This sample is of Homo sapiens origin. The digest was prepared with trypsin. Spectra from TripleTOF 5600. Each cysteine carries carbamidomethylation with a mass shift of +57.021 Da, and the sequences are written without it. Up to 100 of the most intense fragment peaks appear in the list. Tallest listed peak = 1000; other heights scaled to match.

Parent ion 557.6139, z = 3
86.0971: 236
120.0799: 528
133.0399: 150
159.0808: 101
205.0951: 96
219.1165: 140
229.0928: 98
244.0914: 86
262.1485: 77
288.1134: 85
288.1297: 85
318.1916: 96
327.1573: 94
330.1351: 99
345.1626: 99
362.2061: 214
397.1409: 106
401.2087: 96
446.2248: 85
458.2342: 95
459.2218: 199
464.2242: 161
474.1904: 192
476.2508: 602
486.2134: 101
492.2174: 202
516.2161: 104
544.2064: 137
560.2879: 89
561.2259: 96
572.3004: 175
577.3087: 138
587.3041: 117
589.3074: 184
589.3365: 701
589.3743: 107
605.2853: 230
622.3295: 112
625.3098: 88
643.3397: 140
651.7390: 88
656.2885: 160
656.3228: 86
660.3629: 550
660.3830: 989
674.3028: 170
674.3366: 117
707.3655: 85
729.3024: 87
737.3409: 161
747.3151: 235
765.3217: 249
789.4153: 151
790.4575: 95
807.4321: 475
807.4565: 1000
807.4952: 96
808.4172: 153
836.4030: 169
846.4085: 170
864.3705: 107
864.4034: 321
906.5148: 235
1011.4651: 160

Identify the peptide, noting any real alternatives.
- TGEGFLCVFAINNTK: 99%

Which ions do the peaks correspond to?
* 589.34 = y5
* 476.25 = y4
* 660.36 = y6
* 120.08 = imm(F)
* 807.43 = y7
* 864.40 = b8
* 765.32 = b7
* 86.10 = imm(L/I)
* 747.32 = b7-H2O
* 906.51 = y8
* 605.29 = b6
* 362.21 = y3
* 492.22 = b5
* 459.22 = y4-NH3
* 474.19 = b5-H2O
* 572.30 = y5-NH3
* 836.40 = a8
* 1011.47 = b9
* 789.42 = y7-H2O
* 643.34 = y6-NH3
* 229.09 = internal NN
* 458.23 = y4-H2O
* 288.11 = b3